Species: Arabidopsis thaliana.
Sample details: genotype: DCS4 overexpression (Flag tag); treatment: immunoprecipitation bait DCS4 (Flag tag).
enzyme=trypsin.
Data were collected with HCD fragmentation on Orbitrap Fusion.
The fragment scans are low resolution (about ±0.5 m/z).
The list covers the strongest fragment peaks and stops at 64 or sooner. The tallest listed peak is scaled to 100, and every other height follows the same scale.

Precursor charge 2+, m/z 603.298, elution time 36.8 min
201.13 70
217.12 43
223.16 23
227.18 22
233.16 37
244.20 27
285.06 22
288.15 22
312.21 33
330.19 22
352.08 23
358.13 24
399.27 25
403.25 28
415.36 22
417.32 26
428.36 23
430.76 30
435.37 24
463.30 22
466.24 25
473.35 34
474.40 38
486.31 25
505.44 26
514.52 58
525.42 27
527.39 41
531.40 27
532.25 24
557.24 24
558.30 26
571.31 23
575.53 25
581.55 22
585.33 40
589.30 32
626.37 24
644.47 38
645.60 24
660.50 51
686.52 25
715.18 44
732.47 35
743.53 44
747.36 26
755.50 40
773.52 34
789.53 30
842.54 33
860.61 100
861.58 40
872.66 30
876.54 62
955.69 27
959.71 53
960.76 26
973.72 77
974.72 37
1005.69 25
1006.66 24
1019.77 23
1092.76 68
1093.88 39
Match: ISESEADKLVD
Probability correct: 0.99
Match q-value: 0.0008
Measured neutral mass: 1204.581 Da
Marked peaks:
* 233.16 = y2
* 474.40 = y4
* 589.30 = y5
* 660.50 = y6
* 789.53 = y7
* 876.54 = y8
* 1005.69 = y9
* 1092.76 = y10
* 201.13 = b2
* 330.19 = b3
* 417.32 = b4
* 732.47 = b7
* 860.61 = b8
* 973.72 = b9
* 312.21 = b3-H2O
* 399.27 = b4-H2O
* 842.54 = b8-H2O
* 955.69 = b9-H2O
* 861.58 = b8 iso1
* 974.72 = b9 iso1
* 1093.88 = y10 iso1